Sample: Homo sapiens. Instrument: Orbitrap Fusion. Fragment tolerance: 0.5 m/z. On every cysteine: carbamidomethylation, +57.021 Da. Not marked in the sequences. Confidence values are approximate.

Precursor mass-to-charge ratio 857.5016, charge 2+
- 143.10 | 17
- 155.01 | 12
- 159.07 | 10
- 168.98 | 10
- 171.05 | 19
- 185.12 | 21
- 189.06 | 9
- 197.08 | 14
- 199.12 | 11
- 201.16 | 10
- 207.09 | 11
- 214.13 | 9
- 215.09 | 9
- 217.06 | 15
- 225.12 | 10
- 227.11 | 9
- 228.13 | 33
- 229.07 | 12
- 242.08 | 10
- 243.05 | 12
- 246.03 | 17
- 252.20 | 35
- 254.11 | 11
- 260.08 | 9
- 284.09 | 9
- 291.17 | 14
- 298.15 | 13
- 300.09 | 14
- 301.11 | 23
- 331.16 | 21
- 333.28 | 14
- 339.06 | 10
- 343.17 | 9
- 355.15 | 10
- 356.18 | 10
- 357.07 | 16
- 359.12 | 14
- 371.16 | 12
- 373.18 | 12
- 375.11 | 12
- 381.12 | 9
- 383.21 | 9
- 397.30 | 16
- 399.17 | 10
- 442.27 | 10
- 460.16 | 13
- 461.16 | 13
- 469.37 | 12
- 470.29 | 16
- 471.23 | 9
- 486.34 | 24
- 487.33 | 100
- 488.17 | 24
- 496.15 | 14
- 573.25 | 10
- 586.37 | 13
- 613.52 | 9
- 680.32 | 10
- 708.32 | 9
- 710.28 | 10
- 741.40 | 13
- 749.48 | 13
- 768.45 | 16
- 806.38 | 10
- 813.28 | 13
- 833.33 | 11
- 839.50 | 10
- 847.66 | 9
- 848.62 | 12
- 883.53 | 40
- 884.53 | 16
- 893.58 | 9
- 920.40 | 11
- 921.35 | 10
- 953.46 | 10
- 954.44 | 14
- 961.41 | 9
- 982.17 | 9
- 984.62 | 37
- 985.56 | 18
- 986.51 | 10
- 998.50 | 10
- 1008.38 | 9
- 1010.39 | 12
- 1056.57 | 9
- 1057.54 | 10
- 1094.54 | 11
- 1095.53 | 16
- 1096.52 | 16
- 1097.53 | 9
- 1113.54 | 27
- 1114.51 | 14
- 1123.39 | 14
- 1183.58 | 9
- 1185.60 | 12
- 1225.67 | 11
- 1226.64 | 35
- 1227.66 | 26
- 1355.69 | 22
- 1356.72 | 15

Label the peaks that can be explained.
y1 +K(+8.01): 155.01
y2 +K(+8.01): 291.17
y4 +PV: 487.33
y5 +V: 586.37
y8 +PSL: 883.53
y8 2+: 442.27
y9 +T: 984.62
y10 +E: 1113.54
y11 +L: 1226.64
y12 +E: 1355.69
b2 +ST: 189.06
b3 +G: 246.03
b4 +L: 359.12
b5 +E: 488.17
y3-NH3: 373.18
y7-H2O: 768.45
b2-H2O: 171.05
b3-H2O: 228.13
a4: 331.16
a5: 460.16
a6: 573.25
y4-NH3 or b5-H2O: 470.29
parent-H2O 2+: 848.62
y8 iso1: 884.53
y9 iso1: 985.56
y10 iso1: 1114.51
y12 iso1: 1356.72

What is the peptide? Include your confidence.
STGLELETPSLVPVK(+8.01)K(+8.01) (99%)